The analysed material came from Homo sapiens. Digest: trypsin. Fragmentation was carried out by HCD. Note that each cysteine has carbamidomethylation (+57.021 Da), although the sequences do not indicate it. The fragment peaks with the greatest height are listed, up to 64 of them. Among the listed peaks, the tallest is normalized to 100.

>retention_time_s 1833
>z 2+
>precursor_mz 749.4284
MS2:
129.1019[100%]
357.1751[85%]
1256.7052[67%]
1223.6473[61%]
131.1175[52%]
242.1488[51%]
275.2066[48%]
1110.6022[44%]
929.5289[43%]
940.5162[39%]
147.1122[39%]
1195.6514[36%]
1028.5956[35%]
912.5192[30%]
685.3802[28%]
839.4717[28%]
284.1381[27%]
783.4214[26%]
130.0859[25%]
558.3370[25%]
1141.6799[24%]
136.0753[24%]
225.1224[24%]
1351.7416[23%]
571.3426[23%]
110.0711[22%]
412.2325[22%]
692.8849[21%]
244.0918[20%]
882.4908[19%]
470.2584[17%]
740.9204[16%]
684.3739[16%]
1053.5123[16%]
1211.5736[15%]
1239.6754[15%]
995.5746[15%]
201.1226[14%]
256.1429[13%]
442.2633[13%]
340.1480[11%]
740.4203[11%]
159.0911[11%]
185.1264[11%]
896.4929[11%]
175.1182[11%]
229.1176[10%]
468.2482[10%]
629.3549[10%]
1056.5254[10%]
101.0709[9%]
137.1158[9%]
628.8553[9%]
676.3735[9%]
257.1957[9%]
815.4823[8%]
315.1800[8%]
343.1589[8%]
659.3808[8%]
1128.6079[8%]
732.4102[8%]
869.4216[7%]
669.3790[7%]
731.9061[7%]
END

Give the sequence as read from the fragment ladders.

The 2+ precursor ion, m/z 749.4284, has neutral mass 1496.842 Da.

The y series goes from the C-terminus, and its starting value is water plus a proton (19.018):
y1 147.1122: +128.0944 = K
y2 275.2066: +128.0944 = K
y4 558.3370: +283.1304 = a gap that could be P + W
y5 659.3808: +101.0438 = T
y6 815.4823: +156.1015 = R
y7 929.5289: +114.0466 = N
y8 1028.5956: +99.0667 = V
y9 1141.6799: +113.0843 = L/I
y10 1256.7052: +115.0253 = D
Subtracting the last y ion from MH+: 241.14 = a gap that could be L/I + Q

b ladder, starting at 1.007 for a proton, read from the N-terminus:
b2 242.1488: +241.1415 = a gap that could be L/I + Q
b3 357.1751: +115.0263 = D
b4 470.2584: +113.0833 = L/I
b(n) 839.4717: +369.2133 = an unread stretch
b(n) 940.5162: +101.0445 = T
b(n) 1223.6473: +283.1311 = a gap that could be P + W
b(n) 1351.7416: +128.0943 = K
Between the last b ion and the whole peptide (MH+ - H2O): 128.10 = K

These steps get as far as <241.1415>DLVNRT<283.1311>KK, leaving the gaps open. Read L as L or I.

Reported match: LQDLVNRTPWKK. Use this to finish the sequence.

Gap 241.1415 -> LQ (241.143)
Gap 283.1311 -> PW (283.132)
The whole peptide comes to 1496.846 Da, against 1496.842 measured.

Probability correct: 99%
Annotated peaks: 101.0709 is Q immonium; 129.1019 is y1-H2O; 130.0859 is y1-NH3; 147.1122 is y1; 159.0911 is W immonium; 201.1226 is DL-CO internal; 225.1224 is b2-NH3; 229.1176 is DL internal; 242.1488 is b2; 244.0918 is QD internal; 256.1429 is PW-CO internal; 257.1957 is y2-H2O; 275.2066 is y2; 284.1381 is PW internal; 315.1800 is WK internal; 340.1480 is b3-NH3; 357.1751 is b3; 412.2325 is PWK internal; 442.2633 is a4; 470.2584 is b4; 558.3370 is y4; 571.3426 is y9²⁺; 628.8553 is y10²⁺; 629.3549 is y10²⁺ 13C; 659.3808 is y5; 676.3735 is b11²⁺; 684.3739 is y11-NH3²⁺; 692.8849 is y11²⁺; 740.4203 is parent-H2O²⁺; 740.9204 is parent-NH3²⁺; 815.4823 is y6; 839.4717 is b7; 912.5192 is a8; 929.5289 is y7; 940.5162 is b8; 1028.5956 is y8; 1141.6799 is y9; 1195.6514 is a10; 1223.6473 is b10; 1239.6754 is y10-NH3; 1256.7052 is y10; 1351.7416 is b11